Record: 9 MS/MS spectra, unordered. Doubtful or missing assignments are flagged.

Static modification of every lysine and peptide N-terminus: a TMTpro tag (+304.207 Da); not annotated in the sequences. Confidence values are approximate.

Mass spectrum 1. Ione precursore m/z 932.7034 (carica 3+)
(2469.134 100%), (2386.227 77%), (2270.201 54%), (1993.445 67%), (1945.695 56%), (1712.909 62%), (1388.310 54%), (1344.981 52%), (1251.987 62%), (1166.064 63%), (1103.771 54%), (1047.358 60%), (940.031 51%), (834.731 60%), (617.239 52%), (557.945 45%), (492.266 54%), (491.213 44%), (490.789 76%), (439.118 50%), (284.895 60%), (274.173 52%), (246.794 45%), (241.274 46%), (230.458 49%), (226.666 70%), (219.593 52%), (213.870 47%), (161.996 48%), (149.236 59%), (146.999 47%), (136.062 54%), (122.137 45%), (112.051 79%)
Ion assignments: no ion series assigned
Candidate sequences: unidentified

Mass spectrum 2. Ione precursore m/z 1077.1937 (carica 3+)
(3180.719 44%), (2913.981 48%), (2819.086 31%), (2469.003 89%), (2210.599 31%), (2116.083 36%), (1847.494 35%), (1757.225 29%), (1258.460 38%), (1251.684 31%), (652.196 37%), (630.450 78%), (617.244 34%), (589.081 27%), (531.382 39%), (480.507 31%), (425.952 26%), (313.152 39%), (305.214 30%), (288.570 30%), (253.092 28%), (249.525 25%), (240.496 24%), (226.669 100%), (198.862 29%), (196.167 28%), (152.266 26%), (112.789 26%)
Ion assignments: 531.382 (b2 +LL), 630.450 (b3 +V), 1251.684 (b8), 305.214 (whole tag)
Candidate sequences:
1. LLVPFDFDPNPETESLGM(+15.99)ASGMSDALR (prob. 0.40)
2. LLVPFDFDPNPETESLGMASGM(+15.99)SDALR (prob. 0.20)
3. something unlisted (prob. 0.40)
These differ only in where the modification sits.

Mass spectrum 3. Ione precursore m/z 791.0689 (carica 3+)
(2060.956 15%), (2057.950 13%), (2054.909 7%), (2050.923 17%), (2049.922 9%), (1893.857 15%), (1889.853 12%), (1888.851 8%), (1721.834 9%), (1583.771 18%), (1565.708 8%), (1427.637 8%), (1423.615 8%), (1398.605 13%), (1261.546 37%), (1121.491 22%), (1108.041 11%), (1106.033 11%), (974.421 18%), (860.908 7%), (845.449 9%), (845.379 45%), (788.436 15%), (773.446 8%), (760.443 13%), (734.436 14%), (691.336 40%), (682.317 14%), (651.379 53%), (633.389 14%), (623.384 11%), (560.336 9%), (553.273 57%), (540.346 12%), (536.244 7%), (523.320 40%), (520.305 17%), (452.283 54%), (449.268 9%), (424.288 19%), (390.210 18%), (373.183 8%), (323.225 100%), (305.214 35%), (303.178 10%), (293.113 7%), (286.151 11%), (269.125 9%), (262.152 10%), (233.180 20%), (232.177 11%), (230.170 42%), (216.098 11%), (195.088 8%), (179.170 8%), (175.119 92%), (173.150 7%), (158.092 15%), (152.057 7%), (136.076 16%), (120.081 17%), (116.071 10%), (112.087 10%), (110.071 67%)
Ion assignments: no ion series assigned
Candidate sequences: none found

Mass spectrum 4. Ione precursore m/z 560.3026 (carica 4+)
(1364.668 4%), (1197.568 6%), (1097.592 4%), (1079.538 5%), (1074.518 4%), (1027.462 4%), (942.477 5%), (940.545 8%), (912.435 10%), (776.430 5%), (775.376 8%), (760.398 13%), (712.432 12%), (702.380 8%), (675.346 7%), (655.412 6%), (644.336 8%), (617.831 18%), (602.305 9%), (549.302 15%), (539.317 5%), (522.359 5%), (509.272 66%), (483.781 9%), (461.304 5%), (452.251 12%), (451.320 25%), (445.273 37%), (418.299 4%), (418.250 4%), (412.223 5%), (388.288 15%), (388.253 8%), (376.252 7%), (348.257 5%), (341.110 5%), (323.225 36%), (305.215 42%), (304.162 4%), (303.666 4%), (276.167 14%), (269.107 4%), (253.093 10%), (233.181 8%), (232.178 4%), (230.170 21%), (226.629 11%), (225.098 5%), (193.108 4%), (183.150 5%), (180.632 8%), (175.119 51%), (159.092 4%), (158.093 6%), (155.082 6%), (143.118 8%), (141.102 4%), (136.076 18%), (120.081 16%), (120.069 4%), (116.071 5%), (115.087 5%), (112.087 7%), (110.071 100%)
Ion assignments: 451.320 (y1 +K), 452.251 (b1 +M(+15.99)), 549.302 (b2 +P), 675.346 (b4-H2O), 159.092 (immonium W), 305.215 (whole tag)
Candidate sequences:
1. M(+15.99)PGSLPLNAEACWPK (prob. 0.25)
2. something unlisted (prob. 0.75)

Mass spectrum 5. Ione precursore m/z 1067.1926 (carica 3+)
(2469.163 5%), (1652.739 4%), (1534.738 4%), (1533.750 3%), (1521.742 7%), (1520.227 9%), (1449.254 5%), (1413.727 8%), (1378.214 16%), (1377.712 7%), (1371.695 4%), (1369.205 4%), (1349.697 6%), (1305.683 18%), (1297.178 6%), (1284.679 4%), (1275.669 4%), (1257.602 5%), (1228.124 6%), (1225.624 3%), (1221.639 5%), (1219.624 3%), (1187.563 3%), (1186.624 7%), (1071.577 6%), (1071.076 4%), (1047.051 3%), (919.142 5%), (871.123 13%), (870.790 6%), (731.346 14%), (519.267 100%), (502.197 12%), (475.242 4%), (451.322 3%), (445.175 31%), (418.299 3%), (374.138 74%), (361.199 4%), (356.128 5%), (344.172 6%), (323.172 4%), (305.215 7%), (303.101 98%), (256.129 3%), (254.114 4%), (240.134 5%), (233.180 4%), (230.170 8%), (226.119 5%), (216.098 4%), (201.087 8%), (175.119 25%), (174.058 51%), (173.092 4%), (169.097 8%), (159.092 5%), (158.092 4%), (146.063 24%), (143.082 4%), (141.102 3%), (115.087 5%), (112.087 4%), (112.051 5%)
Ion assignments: no ion series assigned
Candidate sequences: none found

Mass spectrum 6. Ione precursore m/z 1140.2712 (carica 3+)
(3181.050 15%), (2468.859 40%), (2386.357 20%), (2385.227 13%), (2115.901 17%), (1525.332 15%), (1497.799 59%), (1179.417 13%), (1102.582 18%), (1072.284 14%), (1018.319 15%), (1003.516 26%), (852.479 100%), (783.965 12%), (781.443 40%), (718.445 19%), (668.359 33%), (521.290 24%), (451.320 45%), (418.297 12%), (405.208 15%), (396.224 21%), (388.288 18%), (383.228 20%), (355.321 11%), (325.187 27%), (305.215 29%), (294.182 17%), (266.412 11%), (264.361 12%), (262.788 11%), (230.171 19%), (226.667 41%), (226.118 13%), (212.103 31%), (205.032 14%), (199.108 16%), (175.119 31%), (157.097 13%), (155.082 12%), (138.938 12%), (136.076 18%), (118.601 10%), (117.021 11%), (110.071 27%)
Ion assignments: no ion series assigned
Candidate sequences: no confident match

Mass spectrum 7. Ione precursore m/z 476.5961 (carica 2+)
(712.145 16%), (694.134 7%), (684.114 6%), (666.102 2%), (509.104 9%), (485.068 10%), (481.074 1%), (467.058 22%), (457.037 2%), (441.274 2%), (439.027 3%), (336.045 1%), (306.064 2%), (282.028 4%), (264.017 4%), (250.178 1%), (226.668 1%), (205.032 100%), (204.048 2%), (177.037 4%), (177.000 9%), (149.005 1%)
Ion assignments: no ion series assigned
Candidate sequences: unidentified

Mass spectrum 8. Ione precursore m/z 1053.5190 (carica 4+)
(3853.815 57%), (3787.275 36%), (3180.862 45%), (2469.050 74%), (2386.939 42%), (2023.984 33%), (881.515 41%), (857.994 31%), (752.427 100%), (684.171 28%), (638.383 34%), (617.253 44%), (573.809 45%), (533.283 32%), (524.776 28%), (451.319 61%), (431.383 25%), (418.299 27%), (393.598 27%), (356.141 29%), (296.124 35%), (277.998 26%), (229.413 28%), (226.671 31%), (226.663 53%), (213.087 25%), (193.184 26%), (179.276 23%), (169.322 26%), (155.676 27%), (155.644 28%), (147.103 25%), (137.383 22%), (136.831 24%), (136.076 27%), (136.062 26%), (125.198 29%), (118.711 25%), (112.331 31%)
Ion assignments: no ion series assigned
Candidate sequences: none found

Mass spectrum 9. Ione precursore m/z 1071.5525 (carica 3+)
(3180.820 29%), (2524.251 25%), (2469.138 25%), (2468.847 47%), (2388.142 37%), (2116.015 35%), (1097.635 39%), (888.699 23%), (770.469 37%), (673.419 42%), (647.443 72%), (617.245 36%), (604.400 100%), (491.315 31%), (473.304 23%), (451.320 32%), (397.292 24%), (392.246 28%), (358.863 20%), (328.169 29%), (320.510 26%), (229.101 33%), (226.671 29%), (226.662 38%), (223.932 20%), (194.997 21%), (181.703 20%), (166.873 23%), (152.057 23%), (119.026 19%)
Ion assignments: no ion series assigned
Candidate sequences: no reliable match

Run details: The sample analysed here came from Homo sapiens. Digest: trypsin. These are HCD spectra acquired on Orbitrap Exploris 480.